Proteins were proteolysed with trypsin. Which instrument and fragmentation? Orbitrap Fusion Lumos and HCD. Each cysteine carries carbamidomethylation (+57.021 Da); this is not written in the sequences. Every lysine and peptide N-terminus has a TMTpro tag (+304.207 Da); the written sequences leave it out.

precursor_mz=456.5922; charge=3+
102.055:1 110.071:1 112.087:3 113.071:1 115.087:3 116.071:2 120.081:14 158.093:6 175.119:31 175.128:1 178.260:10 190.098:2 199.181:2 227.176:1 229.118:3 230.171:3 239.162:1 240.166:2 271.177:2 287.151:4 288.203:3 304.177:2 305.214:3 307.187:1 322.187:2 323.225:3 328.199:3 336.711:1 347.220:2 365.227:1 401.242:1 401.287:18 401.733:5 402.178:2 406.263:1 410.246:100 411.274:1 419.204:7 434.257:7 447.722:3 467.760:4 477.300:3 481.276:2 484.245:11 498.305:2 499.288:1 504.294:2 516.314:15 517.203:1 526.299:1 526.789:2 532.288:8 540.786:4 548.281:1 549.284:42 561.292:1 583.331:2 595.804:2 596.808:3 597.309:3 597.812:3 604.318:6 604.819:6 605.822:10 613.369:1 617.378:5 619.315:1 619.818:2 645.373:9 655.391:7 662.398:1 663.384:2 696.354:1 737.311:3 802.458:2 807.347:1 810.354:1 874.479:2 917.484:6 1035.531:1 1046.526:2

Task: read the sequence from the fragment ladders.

The neutral mass of the precursor (m/z 456.5922, 3+) is 1366.755 Da.

y ions, from the C-terminus, starting at water plus a proton (19.018):
y1 175.119: +156.101 = R
y2 288.203: +113.084 = L/I
y3 401.287: +113.084 = L/I
y4 516.314: +115.027 = D
Last y ion to MH+: 851.45 = a gap (residues unknown)

b ions read from the N-terminal end; the starting point is a proton (1.007):
b1 434.257: +433.250 = E with the terminal +304.21
b2 549.284: +115.027 = D
b3 696.354: +147.070 = F

From b 696.354, y 516.314 and the neutral mass: 156.10 = R

Spectrum assigned to EDFRDLIR (calc. 1366.753 Da). The steps do not tell L from I, so the letters chosen there are not shown by the ladders.

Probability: 99%
What each peak is:
- 175.119: y1
- 288.203: y2
- 401.287: y3
- 516.314: y4
- 336.711: y5^2
- 410.246: y6^2
- 467.760: y7^2
- 434.257: b1
- 549.284: b2
- 696.354: b3
- 484.245: b5^2
- 540.786: b6^2
- 158.093: y1-NH3
- 271.177: y2-NH3
- 498.305: y4-H2O
- 499.288: y4-NH3
- 655.391: y5-NH3
- 328.199: y5-NH3^2
- 802.458: y6-NH3
- 401.242: y6-H2O^2
- 401.733: y6-NH3^2
- 917.484: y7-NH3
- 406.263: a1
- 199.181: int(LI-CO)
- 227.176: int(LI)
- 229.118: int(DL)
- 304.177: int(FR)
- 419.204: int(DFR)
- 532.288: int(FRDL)
- 102.055: imm E
- 112.087: imm R-NH3
- 120.081: imm F
- 305.214: intact tag